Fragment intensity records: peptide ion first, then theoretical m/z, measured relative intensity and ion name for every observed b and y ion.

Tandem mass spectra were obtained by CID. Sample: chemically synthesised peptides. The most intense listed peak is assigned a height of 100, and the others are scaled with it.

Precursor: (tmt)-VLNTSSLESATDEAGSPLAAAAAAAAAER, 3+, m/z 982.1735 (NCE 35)
304.162   3 <y2>
329.239   12 <b1>
330.177   3 <y7++>
365.696   5 <y8++>
375.199   14 <y3>
401.214   3 <y9++>
442.323   8 <b2>
446.236   23 <y4>
472.251   6 <y11++>
517.273   17 <y5>
528.793   3 <y12++>
556.366   8 <b3>
577.320   14 <y13++>
588.310   31 <y6>
649.347   6 <y15++>
657.413   17 <b4>
659.347   22 <y7>
684.865   5 <y16++>
730.384   23 <y8>
744.445   11 <b5>
749.386   8 <y17++>
801.421   28 <y9>
806.900   9 <y18++>
831.477   17 <b6>
857.424   9 <y19++>
872.458   48 <y10>
936.458   20 <y21++>
943.496   31 <y11>
944.561   55 <b7>
1000.980   12 <y22++>
1056.580   8 <y12>
1057.522   17 <y23++>
1073.604   38 <b8>
1101.038   8 <y24++>
1153.632   100 <y13>
1160.636   25 <b9>
1195.078   30 <y26++>
1231.673   39 <b10>
1240.664   33 <y14>
1252.099   14 <y27++>
1297.686   41 <y15>
1308.641   25 <y28++>
1332.721   12 <b11>
1368.723   16 <y16>
1447.748   8 <b12>
1497.766   3 <y17>
1576.790   9 <b13>
1647.828   9 <b14>
1704.849   3 <b15>
1784.877   2 <y20>
1791.881   17 <b16>

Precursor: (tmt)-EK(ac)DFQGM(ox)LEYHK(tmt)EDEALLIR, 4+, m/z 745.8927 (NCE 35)
396.210   2 <b4++>
401.287   1 <y3>
460.240   1 <b5++>
479.764   2 <y8++>
484.951   3 <y10+++>
488.750   18 <b6++>
529.318   3 <b2>
539.305   6 <y11+++>
562.268   5 <b7++>
582.319   2 <y12+++>
585.408   3 <y5>
620.014   2 <y13+++>
644.345   17 <b3>
658.393   13 <y9++>
669.026   4 <y14+++>
675.017   3 <b12+++>
688.033   7 <y15+++>
714.451   10 <y6>
718.031   5 <b13+++>
726.922   11 <y10++>
730.719   100 <y16+++>
756.373   7 <b14+++>
779.742   10 <y17+++>
791.414   6 <b4>
799.388   4 <b15+++>
808.454   24 <y11++>
823.067   3 <b16+++>
829.478   4 <y7>
833.393   3 <b11++>
860.761   6 <b17+++>
872.975   21 <y12++>
898.456   5 <b18+++>
919.472   7 <b5>
929.517   18 <y13++>
936.151   2 <b19+++>
958.520   5 <y8>
976.494   5 <b6>
1003.035   3 <y14++>
1031.546   15 <y15++>
1095.575   1 <y16++>
1123.529   2 <b7>

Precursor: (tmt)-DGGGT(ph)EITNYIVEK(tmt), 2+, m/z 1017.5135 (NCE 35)
345.197   38 <b1>
376.276   63 <y1>
402.219   7 <b2>
459.240   13 <b3>
505.318   38 <y2>
516.262   11 <b4>
604.387   48 <y3>
669.379   4 <y9++>
697.276   8 <b5>
717.471   31 <y4>
759.886   7 <y10++>
788.397   15 <y11++>
816.908   6 <y12++>
826.318   21 <b6>
845.419   15 <y13++>
880.534   32 <y5>
939.402   61 <b7>
994.577   44 <y6>
1040.450   4 <b8>
1095.625   65 <y7>
1154.493   11 <b9>
1208.709   44 <y8>
1317.556   15 <b10>
1337.751   100 <y9>
1430.640   24 <b11>
1518.765   3 <y10>
1529.709   13 <b12>
1575.787   4 <y11>
1632.808   3 <y12>
1658.751   17 <b13>
1689.830   34 <y13>